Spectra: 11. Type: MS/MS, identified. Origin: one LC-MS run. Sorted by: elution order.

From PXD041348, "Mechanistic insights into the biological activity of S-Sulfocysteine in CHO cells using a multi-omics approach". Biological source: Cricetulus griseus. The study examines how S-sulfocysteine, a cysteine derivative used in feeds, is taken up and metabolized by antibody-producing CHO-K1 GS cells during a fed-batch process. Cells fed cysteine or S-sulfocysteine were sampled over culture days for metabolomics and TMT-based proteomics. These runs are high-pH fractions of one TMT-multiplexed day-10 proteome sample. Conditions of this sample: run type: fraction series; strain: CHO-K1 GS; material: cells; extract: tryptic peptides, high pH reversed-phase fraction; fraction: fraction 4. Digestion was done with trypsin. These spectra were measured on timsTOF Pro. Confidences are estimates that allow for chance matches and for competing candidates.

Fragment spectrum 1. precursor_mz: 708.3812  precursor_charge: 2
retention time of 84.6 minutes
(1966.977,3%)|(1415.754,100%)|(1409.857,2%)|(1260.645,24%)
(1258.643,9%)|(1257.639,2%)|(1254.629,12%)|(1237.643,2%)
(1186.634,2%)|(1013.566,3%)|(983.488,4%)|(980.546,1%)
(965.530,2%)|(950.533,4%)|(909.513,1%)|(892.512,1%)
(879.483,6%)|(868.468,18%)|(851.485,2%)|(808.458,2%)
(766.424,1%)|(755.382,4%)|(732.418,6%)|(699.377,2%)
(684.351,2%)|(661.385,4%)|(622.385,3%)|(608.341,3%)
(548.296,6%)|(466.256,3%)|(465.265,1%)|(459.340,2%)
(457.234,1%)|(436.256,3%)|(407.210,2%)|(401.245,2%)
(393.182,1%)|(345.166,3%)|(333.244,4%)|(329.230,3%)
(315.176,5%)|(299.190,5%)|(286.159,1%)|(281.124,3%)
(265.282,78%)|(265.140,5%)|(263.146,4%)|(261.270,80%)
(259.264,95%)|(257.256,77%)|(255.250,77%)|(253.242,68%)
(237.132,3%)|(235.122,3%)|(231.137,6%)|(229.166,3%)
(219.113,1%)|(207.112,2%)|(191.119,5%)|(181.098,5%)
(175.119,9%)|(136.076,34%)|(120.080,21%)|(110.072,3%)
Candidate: (tmtpro)-QDIAFAYQR
Conf.: 90%
Alternatives: none
Mass error: -3.6 ppm
Labelled peaks:
| m/z | ion |
|---|---|
| 120.080 | Imm-F |
| 136.076 | Imm-Y |
| 175.119 | y1 |
| 548.296 | b2 |
| 661.385 | b3 |
| 684.351 | y5 |
| 699.377 | p-H2O++ |
| 732.418 | b4 |
| 755.382 | y6 |
| 868.468 | y7 |
| 879.483 | b5 |
| 950.533 | b6 |
| 983.488 | y8 |
| 1415.754 | p |
Apparently also in the isolation window: (tmtpro)-MATWGNK(tmtpro), charge 2, m/z 708.40; its peaks: b3 608.341, y3 622.385, y4 808.458, y5 909.513, y6 980.546

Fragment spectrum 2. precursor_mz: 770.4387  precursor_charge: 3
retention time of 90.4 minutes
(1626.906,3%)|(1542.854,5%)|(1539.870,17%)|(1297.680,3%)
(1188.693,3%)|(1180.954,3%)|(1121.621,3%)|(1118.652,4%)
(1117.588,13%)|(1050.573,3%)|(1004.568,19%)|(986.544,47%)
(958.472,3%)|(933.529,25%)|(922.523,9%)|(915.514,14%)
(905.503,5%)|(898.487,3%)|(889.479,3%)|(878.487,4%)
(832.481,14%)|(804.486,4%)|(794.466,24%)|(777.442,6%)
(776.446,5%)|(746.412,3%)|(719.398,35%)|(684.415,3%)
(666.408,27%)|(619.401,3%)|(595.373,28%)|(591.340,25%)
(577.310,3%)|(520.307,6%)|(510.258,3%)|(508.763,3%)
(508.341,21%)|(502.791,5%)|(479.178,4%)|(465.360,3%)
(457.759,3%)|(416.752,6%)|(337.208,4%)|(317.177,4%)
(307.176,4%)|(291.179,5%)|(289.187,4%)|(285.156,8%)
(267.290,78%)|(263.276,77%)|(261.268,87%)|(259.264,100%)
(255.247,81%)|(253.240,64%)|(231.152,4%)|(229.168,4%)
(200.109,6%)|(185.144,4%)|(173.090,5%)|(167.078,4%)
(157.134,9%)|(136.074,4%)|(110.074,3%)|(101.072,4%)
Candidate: (tmtpro)-QSAQLTALAAQQQASGK(tmtpro)
Conf.: 99%
Alternatives: none
Mass error: -2.3 ppm
Labelled peaks:
| m/z | ion |
|---|---|
| 101.072 | Imm-Q |
| 289.187 | y3-H2O++ |
| 508.341 | y2 |
| 520.307 | b2 |
| 591.340 | b3 |
| 595.373 | y3 |
| 666.408 | y4 |
| 719.398 | b4 |
| 777.442 | y5-NH3 |
| 794.466 | y5 |
| 804.486 | a5 |
| 832.481 | b5 |
| 905.503 | y6-NH3 |
| 915.514 | b6-H2O |
| 922.523 | y6 |
| 933.529 | b6 |
| 1004.568 | b7 |
| 1050.573 | y7 |
| 1121.621 | y8 |
| 1188.693 | b9 |

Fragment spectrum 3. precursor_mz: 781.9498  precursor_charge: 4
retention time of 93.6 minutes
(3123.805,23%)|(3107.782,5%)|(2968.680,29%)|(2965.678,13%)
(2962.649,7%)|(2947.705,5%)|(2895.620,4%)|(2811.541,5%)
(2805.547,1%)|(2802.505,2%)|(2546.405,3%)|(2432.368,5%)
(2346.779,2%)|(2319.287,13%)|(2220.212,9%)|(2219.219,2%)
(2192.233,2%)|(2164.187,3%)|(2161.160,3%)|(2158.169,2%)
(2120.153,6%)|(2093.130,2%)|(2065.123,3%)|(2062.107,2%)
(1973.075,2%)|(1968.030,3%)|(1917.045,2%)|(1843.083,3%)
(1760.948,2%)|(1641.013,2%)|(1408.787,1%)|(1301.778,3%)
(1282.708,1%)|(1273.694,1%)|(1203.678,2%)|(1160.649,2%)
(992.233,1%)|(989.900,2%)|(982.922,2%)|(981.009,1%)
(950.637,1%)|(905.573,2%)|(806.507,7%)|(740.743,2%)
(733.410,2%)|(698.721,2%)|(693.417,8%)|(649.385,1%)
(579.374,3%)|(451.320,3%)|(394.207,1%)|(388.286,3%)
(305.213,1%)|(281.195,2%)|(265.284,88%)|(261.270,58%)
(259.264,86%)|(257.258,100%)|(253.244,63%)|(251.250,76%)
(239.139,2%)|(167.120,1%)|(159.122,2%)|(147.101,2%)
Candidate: (tmtpro)-K(tmtpro)NVC(cam)GDSDK(tmtpro)GFVVINQK(tmtpro)
Conf.: 90%
Alternatives: none
Mass error: -5.0 ppm
Labelled peaks:
| m/z | ion |
|---|---|
| 305.213 | intact tag |
| 451.320 | y1 |
| 579.374 | y2 |
| 693.417 | y3 |
| 740.743 | b12+++ |
| 806.507 | y4 |
| 905.573 | y5 |
| 950.637 | b3 |
| 1273.694 | b15++ |
| 1282.708 | b6 |
| 1641.013 | y9 |
| 1843.083 | y11 |
| 1917.045 | b9 |
| 2158.169 | y14-NH3 |
| 2192.233 | a12 |
| 2220.212 | b12 |
| 2319.287 | b13 |
| 2432.368 | b14 |
| 2546.405 | b15 |

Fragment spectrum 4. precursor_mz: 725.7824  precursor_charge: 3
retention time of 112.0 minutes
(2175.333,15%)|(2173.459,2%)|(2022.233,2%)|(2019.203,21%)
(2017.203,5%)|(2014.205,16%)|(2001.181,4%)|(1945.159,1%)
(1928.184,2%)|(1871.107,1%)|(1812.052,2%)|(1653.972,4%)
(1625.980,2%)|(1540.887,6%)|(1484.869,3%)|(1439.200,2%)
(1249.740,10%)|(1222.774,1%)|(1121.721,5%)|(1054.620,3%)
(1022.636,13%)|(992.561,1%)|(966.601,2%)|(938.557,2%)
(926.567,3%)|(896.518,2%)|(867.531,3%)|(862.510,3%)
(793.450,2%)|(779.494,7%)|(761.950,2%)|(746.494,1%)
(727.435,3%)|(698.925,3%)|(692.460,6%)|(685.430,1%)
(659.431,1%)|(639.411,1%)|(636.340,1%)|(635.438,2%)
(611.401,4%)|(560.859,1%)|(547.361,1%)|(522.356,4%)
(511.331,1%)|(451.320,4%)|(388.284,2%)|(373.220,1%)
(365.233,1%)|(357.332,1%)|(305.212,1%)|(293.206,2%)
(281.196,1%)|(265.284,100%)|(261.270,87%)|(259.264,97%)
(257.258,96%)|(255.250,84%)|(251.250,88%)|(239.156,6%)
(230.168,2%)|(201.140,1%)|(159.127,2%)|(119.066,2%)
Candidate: (tmtpro)-GK(tmtpro)LDVQFSGLAK(tmtpro)
Conf.: 90%
Alternatives: none
Mass error: +0.4 ppm
Labelled peaks:
| m/z | ion |
|---|---|
| 305.212 | intact tag |
| 451.320 | y1 |
| 522.356 | y2 |
| 635.438 | y3 |
| 692.460 | y4 |
| 698.925 | b7++ |
| 761.950 | b9-H2O++ |
| 779.494 | y5 |
| 926.567 | y6 |
| 1022.636 | b4 |
| 1054.620 | y7 |
| 1121.721 | b5 |
| 1540.887 | b9 |
| 1625.980 | a10 |
| 1653.972 | b10 |
| 2175.333 | p |

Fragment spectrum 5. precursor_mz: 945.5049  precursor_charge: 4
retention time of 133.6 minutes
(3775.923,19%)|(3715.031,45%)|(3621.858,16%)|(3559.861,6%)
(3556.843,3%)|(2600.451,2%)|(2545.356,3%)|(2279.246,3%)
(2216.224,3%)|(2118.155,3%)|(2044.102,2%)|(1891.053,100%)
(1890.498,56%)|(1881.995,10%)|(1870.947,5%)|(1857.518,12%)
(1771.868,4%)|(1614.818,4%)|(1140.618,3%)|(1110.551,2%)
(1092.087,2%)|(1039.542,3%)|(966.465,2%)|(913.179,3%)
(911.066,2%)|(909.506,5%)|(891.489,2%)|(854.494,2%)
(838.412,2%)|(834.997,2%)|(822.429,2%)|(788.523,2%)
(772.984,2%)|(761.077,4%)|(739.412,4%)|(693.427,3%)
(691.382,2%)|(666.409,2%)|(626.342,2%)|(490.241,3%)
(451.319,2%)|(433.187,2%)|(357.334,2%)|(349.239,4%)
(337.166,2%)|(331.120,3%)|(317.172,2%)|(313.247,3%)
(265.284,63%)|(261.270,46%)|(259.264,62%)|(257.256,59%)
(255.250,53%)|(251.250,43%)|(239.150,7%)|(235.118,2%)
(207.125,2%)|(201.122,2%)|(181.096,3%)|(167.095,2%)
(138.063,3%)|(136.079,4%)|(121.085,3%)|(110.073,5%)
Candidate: (tmtpro)-FIQESIFGIC(cam)PHM(ox)TEDNK(tmtpro)DLIQSK(tmtpro)
Conf.: 90%
Alternatives: none
Mass error: +0.4 ppm
Labelled peaks:
| m/z | ion |
|---|---|
| 110.073 | Imm-H |
| 451.319 | y1 |
| 666.409 | y3 |
| 693.427 | b3 |
| 834.997 | y9++ |
| 891.489 | b5-H2O |
| 909.506 | b5 |
| 1092.087 | y13++ |
| 1140.618 | y14++ |
| 2216.224 | y14-CH4SO |

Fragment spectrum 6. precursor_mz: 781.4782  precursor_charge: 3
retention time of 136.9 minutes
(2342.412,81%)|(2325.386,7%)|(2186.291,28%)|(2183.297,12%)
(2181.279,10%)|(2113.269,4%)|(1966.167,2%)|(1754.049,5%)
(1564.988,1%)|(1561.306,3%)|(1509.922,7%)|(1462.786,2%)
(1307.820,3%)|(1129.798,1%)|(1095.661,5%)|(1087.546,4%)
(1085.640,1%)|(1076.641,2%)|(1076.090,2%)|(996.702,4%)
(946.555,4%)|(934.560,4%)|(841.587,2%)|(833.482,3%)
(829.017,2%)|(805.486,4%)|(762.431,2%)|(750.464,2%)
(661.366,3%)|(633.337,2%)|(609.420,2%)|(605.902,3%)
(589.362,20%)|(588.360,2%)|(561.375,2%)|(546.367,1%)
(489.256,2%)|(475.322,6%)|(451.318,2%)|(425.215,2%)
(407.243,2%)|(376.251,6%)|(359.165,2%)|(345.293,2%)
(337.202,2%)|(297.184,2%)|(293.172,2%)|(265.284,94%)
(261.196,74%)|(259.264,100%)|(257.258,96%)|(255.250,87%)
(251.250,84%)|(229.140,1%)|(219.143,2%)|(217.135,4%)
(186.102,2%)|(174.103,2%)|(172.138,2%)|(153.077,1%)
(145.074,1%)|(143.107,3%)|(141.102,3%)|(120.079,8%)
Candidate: (tmtpro)-AVNPFLADVDK(tmtpro)LK(tmtpro)
Conf.: 90%
Alternatives: none
Mass error: -2.7 ppm
Labelled peaks:
| m/z | ion |
|---|---|
| 120.079 | Imm-F |
| 376.251 | b1 |
| 451.318 | y1 |
| 475.322 | b2 |
| 561.375 | a3 |
| 589.362 | b3 |
| 605.902 | y5++ |
| 805.486 | a5 |
| 829.017 | y9++ |
| 833.482 | b5 |
| 934.560 | y11++ |
| 946.555 | b6 |
| 996.702 | y3 |
| 1307.820 | y6-H2O |
| 1754.049 | y10 |
| 2342.412 | p |

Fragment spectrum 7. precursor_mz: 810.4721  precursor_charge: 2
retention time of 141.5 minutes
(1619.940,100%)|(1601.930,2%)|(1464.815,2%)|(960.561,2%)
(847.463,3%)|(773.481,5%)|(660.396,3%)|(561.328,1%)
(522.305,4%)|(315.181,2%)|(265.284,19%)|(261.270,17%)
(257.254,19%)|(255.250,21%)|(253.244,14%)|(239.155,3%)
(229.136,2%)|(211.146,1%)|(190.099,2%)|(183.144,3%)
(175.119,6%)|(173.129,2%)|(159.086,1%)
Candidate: (tmtpro)-QQVLPLDSIFR
Conf.: 90%
Alternatives: none
Mass error: -4.4 ppm
Labelled peaks:
| m/z | ion |
|---|---|
| 175.119 | y1 |
| 522.305 | y4 |
| 561.328 | b2 |
| 660.396 | b3 |
| 773.481 | b4 |
| 847.463 | y7 |
| 960.561 | y8 |
| 1619.940 | p |

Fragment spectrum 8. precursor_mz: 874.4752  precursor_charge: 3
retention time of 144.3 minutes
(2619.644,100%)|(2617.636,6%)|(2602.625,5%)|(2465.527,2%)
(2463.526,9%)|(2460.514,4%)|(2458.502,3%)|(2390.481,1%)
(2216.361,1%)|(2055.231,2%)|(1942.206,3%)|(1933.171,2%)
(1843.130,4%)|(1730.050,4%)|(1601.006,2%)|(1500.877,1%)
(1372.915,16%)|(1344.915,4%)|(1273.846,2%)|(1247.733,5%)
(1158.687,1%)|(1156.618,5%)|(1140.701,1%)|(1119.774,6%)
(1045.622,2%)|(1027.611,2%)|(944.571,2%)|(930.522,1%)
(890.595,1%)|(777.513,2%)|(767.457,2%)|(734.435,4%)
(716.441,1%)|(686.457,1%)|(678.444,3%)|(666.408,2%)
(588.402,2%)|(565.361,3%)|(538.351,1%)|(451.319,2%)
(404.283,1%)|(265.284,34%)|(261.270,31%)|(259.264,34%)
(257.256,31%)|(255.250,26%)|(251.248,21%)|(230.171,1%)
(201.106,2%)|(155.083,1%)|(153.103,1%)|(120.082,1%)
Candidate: (tmtpro)-ITQSPLTIC(cam)FPEYTGASK(tmtpro)
Conf.: 90%
Alternatives: none
Mass error: -1.1 ppm
Labelled peaks:
| m/z | ion |
|---|---|
| 120.082 | Imm-F |
| 451.319 | y1 |
| 538.351 | y2 |
| 666.408 | y4 |
| 734.435 | b4 |
| 767.457 | y5 |
| 930.522 | y6 |
| 944.571 | b6 |
| 1027.611 | b7-H2O |
| 1045.622 | b7 |
| 1140.701 | b8-H2O |
| 1156.618 | y8 |
Apparently also in the isolation window: (tmtpro)-VAIVK(tmtpro)PGVPMEIVLNK(tmtpro), charge 3, m/z 873.88; its peaks: y2 565.361, b3 588.402, y3 678.444, y4 777.513, y5 890.595, b5 1119.774, y8 1247.733, b7 1273.846, b8 1372.915, y11 1500.877, b10 1601.006, b11 1730.050, b12 1843.130, y12 1933.171, b13 1942.206, y15 2216.361

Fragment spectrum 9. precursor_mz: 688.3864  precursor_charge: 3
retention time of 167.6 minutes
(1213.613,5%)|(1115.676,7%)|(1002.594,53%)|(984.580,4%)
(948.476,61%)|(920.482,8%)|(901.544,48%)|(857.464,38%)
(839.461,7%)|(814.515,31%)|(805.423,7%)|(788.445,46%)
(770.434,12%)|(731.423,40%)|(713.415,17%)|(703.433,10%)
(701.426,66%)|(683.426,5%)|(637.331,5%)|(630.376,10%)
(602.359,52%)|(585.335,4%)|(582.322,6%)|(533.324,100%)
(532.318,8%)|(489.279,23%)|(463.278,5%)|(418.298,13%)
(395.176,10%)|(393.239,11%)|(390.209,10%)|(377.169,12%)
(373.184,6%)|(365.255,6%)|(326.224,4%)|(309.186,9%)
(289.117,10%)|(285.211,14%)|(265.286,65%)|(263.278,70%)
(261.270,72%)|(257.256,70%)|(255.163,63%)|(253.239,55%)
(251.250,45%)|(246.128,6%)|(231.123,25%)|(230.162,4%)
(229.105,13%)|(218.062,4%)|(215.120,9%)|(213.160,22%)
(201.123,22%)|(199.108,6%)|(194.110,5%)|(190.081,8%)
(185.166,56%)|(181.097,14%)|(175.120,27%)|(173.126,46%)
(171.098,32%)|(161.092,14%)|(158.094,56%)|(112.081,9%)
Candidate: (tmtpro)-LDPTGC(cam)LTSLVLVASGR
Conf.: 99%
Alternatives: none
Mass error: -2.1 ppm
Labelled peaks:
| m/z | ion |
|---|---|
| 158.094 | y1-NH3 |
| 175.120 | y1 |
| 181.097 | internal-PT-H2O |
| 185.166 | internal-LV-CO |
| 199.108 | internal-PT |
| 201.123 | internal-SL |
| 213.160 | internal-LV |
| 373.184 | y4-NH3 |
| 390.209 | y4 |
| 418.298 | b1 |
| 489.279 | y5 |
| 533.324 | b2 |
| 585.335 | y6-NH3 |
| 602.359 | y6 |
| 630.376 | b3 |
| 701.426 | y7 |
| 703.433 | a4 |
| 713.415 | b4-H2O |
| 731.423 | b4 |
| 770.434 | b5-H2O |
| 788.445 | b5 |
| 814.515 | y8 |
| 901.544 | y9 |
| 920.482 | a6 |
| 948.476 | b6 |
| 984.580 | y10-H2O |
| 1002.594 | y10 |
| 1115.676 | y11 |

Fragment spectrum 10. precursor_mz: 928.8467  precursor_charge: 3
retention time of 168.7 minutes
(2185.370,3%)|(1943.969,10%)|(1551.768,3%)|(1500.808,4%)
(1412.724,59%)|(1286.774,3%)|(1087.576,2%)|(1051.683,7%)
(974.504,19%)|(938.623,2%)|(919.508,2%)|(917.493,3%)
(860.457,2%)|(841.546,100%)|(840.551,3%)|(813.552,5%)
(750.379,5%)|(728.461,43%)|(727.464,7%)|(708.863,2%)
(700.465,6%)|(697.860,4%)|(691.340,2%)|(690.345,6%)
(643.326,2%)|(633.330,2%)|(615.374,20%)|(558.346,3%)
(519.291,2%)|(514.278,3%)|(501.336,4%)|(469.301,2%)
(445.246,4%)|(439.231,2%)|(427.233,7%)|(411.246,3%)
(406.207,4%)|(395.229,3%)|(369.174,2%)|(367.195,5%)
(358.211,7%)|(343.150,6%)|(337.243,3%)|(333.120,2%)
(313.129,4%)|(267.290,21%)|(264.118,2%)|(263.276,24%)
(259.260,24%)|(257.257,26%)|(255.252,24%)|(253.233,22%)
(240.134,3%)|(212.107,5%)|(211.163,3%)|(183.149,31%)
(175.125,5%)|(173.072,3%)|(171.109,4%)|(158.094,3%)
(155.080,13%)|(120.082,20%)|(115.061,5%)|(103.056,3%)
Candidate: (tmtpro)-PVGGLLPLFSSPGGGGLGGGLGGGLSGSR
Conf.: 99%
Alternatives: none
Mass error: -2.6 ppm
Labelled peaks:
| m/z | ion |
|---|---|
| 120.082 | Imm-F |
| 155.080 | internal-PG |
| 158.094 | y1-NH3 |
| 358.211 | internal-PLF |
| 406.207 | y4 |
| 439.231 | internal-PGGGGL |
| 445.246 | internal-PLFS |
| 501.336 | b2 |
| 519.291 | y5 |
| 558.346 | b3 |
| 615.374 | b4 |
| 633.330 | y7 |
| 690.345 | y8 |
| 697.860 | y18-H2O++ |
| 700.465 | a5 |
| 728.461 | b5 |
| 750.379 | y19++ |
| 813.552 | a6 |
| 841.546 | b6 |
| 860.457 | y10 |
| 917.493 | y11 |
| 974.504 | y12 |
| 1051.683 | b8 |
| 1087.576 | y13 |
| 1412.724 | y18 |
| 1943.969 | y23 |

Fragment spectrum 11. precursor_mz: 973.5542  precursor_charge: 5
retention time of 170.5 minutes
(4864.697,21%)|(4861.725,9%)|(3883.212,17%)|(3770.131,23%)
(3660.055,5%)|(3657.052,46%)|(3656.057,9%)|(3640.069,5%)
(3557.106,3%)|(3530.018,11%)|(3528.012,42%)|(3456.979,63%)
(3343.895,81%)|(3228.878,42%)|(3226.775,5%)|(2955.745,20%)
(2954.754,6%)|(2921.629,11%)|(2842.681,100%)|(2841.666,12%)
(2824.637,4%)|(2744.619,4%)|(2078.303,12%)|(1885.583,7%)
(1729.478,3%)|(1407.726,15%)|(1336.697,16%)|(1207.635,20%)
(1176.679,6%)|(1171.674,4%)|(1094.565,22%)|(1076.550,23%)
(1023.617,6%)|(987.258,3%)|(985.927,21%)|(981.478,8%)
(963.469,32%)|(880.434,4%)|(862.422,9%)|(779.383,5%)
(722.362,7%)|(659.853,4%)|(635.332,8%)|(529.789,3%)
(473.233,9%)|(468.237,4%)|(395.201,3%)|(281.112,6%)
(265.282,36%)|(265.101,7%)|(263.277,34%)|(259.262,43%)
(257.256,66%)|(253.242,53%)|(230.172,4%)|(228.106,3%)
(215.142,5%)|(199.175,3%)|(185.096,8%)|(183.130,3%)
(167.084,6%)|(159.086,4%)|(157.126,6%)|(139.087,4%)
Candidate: (tmtpro)-DGSASGTTLLEALDC(cam)ILPPTRPTDK(tmtpro)PLRLPLQDVYK(tmtpro)
Conf.: 90%
Alternatives: none
Mass error: +6.3 ppm
Labelled peaks:
| m/z | ion |
|---|---|
| 635.332 | b4 |
| 722.362 | b5 |
| 779.383 | b6 |
| 862.422 | b7-H2O |
| 880.434 | b7 |
| 963.469 | b8-H2O |
| 981.478 | b8 |
| 985.927 | y20+++ |
| 1023.617 | y21+++ |
| 1076.550 | b9-H2O |
| 1094.565 | b9 |
| 1176.679 | y25+++ |
| 1207.635 | b10 |
| 1336.697 | b11 |
| 1407.726 | b12 |
| 1885.583 | y27++ |
| 2078.303 | y12 |
| 2824.637 | y19-H2O |
| 2842.681 | y19 |
| 2955.745 | y20 |
| 3228.878 | y22 |
| 3343.895 | y23 |
| 3456.979 | y24 |
| 3528.012 | y25 |
| 3640.069 | y26-NH3 |
| 3657.052 | y26 |
| 3770.131 | y27 |
| 3883.212 | y28 |